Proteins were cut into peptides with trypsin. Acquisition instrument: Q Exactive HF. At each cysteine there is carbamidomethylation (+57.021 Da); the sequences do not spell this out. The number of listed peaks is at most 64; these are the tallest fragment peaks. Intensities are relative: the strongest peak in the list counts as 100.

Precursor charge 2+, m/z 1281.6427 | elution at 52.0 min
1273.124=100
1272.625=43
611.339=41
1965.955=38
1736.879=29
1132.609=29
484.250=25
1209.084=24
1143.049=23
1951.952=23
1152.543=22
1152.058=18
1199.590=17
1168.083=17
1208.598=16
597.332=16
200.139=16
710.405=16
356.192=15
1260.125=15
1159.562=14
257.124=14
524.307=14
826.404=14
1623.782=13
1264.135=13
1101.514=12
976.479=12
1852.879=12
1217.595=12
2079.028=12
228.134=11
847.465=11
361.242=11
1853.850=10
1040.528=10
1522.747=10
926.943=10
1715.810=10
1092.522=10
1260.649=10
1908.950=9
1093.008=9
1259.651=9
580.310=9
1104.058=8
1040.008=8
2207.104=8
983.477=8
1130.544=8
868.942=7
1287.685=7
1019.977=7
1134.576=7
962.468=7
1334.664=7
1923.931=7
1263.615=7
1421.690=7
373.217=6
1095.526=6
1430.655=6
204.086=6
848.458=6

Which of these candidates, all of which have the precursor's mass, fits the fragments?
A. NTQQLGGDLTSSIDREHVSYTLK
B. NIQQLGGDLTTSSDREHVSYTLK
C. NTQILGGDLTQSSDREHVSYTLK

Answer: B (NIQQLGGDLTTSSDREHVSYTLK). Ion types: b and y; matched: 16 for A, 36 for B and 18 for C.

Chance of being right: 0.99
Marked peaks:
361.242 → y3 +TLK
524.307 → y4 +Y
611.339 → y5 +S
710.405 → y6 +V
847.465 → y7 +H
1132.609 → y9 +RE
1334.664 → y11 +SD
1421.690 → y12 +S
1522.747 → y13 +T
1623.782 → y14 +T
1736.879 → y15 +L
868.942 → y15(2+)
1908.950 → y17 +GD
1965.955 → y18 +G
983.477 → y18(2+)
2079.028 → y19 +L
1040.008 → y19(2+)
2207.104 → y20 +Q
1104.058 → y20(2+)
1168.083 → y21(2+) +Q
228.134 → b2 +NI
356.192 → b3 +Q
484.250 → b4 +Q
597.332 → b5 +L
826.404 → b8 +GGD
1040.528 → b10 +LT
1430.655 → b14
1715.810 → b16 +RE
1852.879 → b17 +H
926.943 → b17(2+)
1951.952 → b18 +V
976.479 → b18(2+)
1019.977 → b19(2+) +S
1101.514 → b20(2+) +Y
1152.058 → b21(2+) +T
1208.598 → b22(2+) +L
1095.526 → y20-NH3(2+)
1159.562 → y21-NH3(2+)
580.310 → b5-NH3
1092.522 → b20-H2O(2+)
1093.008 → b20-NH3(2+)
1143.049 → b21-H2O(2+)
1199.590 → b22-H2O(2+)
200.139 → a2
1272.625 → precursor-H2O(2+)
1273.124 → precursor-NH3(2+)
257.124 → int QQ